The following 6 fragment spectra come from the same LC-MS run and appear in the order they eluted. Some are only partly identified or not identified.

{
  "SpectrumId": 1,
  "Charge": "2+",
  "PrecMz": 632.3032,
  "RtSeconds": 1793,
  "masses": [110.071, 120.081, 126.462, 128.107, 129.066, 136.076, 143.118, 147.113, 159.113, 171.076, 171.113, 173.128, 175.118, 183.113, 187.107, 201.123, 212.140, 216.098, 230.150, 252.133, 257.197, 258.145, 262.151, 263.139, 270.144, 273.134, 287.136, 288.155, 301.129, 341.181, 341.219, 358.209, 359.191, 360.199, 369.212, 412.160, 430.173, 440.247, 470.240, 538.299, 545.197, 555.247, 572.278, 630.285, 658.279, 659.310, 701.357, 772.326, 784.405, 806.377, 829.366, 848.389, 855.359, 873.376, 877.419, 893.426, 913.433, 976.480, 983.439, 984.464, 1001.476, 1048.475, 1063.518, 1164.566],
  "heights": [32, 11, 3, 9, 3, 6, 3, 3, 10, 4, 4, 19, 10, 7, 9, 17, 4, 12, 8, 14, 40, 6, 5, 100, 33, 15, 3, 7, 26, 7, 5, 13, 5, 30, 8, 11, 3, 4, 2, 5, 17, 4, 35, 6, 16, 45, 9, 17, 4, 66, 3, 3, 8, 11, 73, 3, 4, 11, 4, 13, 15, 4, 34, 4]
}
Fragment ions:
263.139 → y2
301.129 → b2
430.173 → b3
545.197 → b4
658.279 → b5
772.326 → b6
873.376 → b7
1001.476 → b8
412.160 → b3-H2O
855.359 → b7-H2O
273.134 → a2
630.285 → a5
110.071 → imm H
120.081 → imm F
136.076 → imm Y
Rank 1: HYEDLNTKPF
Conf.: 0.99
Alternatives: none close
Modifications: none
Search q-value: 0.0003
Species: Sordaria macrospora

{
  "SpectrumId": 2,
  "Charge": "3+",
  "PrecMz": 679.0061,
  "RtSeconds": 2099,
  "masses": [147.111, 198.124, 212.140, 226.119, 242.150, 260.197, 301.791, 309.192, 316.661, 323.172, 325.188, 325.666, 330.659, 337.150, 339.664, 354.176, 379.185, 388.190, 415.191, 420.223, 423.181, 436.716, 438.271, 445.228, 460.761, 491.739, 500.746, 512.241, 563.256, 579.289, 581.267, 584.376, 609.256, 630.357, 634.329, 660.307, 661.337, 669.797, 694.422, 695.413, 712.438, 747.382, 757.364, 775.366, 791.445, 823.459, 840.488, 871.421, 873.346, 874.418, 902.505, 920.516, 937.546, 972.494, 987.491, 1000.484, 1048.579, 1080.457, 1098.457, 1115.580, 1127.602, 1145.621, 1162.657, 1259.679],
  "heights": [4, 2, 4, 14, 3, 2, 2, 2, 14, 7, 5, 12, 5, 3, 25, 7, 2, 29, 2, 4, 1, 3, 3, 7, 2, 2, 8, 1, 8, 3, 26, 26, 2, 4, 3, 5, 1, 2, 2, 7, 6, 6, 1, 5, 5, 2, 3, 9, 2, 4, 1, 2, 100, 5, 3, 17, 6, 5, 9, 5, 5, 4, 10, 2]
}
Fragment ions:
147.111 → y1
260.197 → y2
584.376 → y5
712.438 → y6
840.488 → y7
937.546 → y8
1162.657 → y10
630.357 → y11²⁺
415.191 → b3
512.241 → b4
873.346 → b7
1098.457 → b9
695.413 → y6-NH3
823.459 → y7-NH3
920.516 → y8-NH3
460.761 → y8-NH3²⁺
1048.579 → y9-NH3
1145.621 → y10-NH3
581.267 → b5-H3PO4
339.664 → b6-H3PO4²⁺
775.366 → b7-H3PO4
388.190 → b7-H3PO4²⁺
436.716 → b8-H3PO4²⁺
1000.484 → b9-H3PO4
1080.457 → b9-H2O
500.746 → b9-H3PO4²⁺
198.124 → PQ-CO internal
226.119 → PQ internal
323.172 → PPQ internal
325.188 → PQV internal
354.176 → QPQ internal
420.223 → PPPQ internal
438.271 → PQVI internal
579.289 → PQPQQ internal
Rank 1: EREPS(+79.97)PPPQPQQPQVIK
Conf.: 0.98
Alternatives: none close
Modifications: phosphorylation on S5
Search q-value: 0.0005
Species: Sordaria macrospora

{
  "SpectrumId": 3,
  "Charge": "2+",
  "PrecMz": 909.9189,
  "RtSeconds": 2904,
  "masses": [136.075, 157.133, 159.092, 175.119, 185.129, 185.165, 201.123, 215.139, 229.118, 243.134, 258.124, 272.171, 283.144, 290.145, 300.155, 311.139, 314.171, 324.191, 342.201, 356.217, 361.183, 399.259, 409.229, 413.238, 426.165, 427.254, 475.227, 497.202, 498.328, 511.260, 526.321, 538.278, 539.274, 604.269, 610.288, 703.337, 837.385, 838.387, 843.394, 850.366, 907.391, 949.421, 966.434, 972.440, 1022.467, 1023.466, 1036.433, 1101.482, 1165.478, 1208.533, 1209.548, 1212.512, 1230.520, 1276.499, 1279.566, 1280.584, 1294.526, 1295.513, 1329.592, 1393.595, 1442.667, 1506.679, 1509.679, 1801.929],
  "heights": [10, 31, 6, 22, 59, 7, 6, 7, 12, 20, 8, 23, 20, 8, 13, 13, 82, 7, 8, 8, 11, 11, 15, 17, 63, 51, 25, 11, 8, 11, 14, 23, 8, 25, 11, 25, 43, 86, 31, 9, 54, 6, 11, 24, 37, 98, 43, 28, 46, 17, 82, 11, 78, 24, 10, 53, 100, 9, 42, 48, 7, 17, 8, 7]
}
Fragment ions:
175.119 → y1
272.171 → y2
409.229 → y3
538.278 → y4
837.385 → y7
1022.467 → y9
1208.533 → y10
1279.566 → y11
311.139 → b2
426.165 → b3
610.288 → b5
283.144 → a2
136.075 → imm Y
159.092 → imm W
838.387 → y7+i
1023.466 → y9+i
Rank 1: FYDIAWGQPSDEHPR selected as M+1
Conf.: 0.99
Alternatives: none close
Modifications: none
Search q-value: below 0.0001
Species: Sordaria macrospora

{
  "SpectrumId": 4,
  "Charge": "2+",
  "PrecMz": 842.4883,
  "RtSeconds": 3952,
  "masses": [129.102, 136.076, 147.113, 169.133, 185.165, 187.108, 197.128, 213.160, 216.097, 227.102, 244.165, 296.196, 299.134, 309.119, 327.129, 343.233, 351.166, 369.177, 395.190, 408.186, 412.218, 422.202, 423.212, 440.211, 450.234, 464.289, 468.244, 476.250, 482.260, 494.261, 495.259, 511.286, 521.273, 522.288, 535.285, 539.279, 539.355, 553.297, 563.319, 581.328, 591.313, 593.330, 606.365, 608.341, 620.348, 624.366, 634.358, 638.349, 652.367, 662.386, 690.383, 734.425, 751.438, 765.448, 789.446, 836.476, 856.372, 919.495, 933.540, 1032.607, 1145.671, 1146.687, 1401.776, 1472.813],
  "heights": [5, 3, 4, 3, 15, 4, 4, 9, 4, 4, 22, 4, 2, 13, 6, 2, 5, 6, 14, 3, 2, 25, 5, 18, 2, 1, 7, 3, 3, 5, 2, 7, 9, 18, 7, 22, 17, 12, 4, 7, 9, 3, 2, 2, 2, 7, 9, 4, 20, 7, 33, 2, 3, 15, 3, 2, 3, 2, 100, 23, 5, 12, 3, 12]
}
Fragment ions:
147.113 → y1
244.165 → y2
343.233 → y3
539.355 → y5
765.448 → y7
933.540 → y9
1032.607 → y10
213.160 → b2
539.279 → b6
652.367 → b7
751.438 → b8
129.102 → y1-H2O
521.273 → b6-H2O
634.358 → b7-H2O
185.165 → a2
511.286 → a6
624.366 → a7
169.133 → VP-CO internal
197.128 → VP internal
227.102 → PE internal
296.196 → PVV internal
327.129 → AD(-18.01)GT internal
369.177 → D(-18.01)GTI internal
395.190 → PAPE internal
591.313 → PAPEPV internal
Rank 1: LVAD(-18.01)GTIVPAPEPVVPK
Conf.: 0.70
Alternatives: LVADGT(-18.01)IVPAPEPVVPK (confidence 0.15); none of these (confidence 0.15)
The peaks do not settle the modification site.
Species: Sordaria macrospora

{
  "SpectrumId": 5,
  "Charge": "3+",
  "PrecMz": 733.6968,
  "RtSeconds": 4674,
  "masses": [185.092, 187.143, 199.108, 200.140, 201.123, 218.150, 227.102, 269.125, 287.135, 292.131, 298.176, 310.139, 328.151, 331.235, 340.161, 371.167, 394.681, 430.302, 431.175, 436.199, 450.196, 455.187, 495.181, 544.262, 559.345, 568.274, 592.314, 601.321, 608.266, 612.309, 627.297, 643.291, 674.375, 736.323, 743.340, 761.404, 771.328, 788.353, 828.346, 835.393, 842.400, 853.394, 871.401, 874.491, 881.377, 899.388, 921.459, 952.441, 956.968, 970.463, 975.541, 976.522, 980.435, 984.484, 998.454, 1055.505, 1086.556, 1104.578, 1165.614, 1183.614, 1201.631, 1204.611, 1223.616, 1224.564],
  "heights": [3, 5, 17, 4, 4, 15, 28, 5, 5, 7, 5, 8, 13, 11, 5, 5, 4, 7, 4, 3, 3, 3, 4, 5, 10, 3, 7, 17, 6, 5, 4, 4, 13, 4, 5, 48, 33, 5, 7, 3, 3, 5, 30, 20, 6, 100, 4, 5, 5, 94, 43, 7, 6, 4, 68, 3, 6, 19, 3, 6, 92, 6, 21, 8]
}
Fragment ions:
218.150 → y2
331.235 → y3
430.302 → y4
559.345 → y5
674.375 → y6
761.404 → y7
874.491 → y8
975.541 → y9
1104.578 → y10
1201.631 → y11
601.321 → y11²⁺
921.459 → y16²⁺
287.135 → b4
495.181 → b6
608.266 → b7
771.328 → b8
899.388 → b9
998.454 → b10
200.140 → y2-H2O
201.123 → y2-NH3
1183.614 → y11-H2O
592.314 → y11-H2O²⁺
269.125 → b4-H2O
340.161 → b5-H2O
881.377 → b9-H2O
970.463 → a10
199.108 → PE-CO internal
227.102 → PE internal
292.131 → YQ internal
310.139 → PET-H2O internal
328.151 → PET internal
431.175 → SDEV internal
643.291 → PETLSD internal
Rank 1: AGGTADLYQVPETLSDEVLAK and a sodium ion in place of a proton (+21.982 Da), position not fixed by the fragments
Conf.: 0.90
Alternatives: none close
Species: Sordaria macrospora

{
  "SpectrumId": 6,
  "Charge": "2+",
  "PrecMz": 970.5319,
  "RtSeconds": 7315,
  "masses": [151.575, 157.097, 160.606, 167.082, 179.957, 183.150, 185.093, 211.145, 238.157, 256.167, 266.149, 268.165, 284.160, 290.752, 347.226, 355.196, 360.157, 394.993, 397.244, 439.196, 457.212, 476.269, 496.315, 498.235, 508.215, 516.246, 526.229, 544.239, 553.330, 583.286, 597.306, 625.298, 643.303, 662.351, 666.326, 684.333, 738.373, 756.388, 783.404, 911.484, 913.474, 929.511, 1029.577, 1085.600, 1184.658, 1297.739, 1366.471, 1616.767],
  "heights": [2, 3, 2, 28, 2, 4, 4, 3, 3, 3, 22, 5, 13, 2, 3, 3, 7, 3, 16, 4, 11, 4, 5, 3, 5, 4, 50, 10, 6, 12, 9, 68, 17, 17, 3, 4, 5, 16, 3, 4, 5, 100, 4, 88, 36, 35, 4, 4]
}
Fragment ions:
347.226 → y3
476.269 → y4
662.351 → y5
929.511 → y8
1085.600 → y10
1184.658 → y11
1297.739 → y12
360.157 → b3
457.212 → b4
544.239 → b5
643.303 → b6
756.388 → b7
911.484 → y8-H2O
439.196 → b4-H2O
526.229 → b5-H2O
625.298 → b6-H2O
738.373 → b7-H2O
516.246 → a5
157.097 → VG internal
167.082 → PS-H2O internal
185.093 → PS internal
256.167 → VGV internal
266.149 → PSV-H2O internal
268.165 → VPA internal
284.160 → PSV internal
397.244 → PSVL internal
496.315 → PSVLV internal
553.330 → PSVLVG internal
583.286 → PAVWE internal
684.333 → PAVWET internal
Rank 1: (-18.01)-EFTPSVLVGVPAVWETVK
Conf.: 0.75
Alternatives: none of these (confidence 0.25)

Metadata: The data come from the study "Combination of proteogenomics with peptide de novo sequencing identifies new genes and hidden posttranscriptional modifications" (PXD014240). The biological source of the sample is Sordaria macrospora. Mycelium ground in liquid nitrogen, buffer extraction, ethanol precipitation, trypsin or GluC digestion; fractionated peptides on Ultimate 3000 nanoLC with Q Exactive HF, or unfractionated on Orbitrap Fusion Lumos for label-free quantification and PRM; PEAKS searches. Digestion was done with trypsin.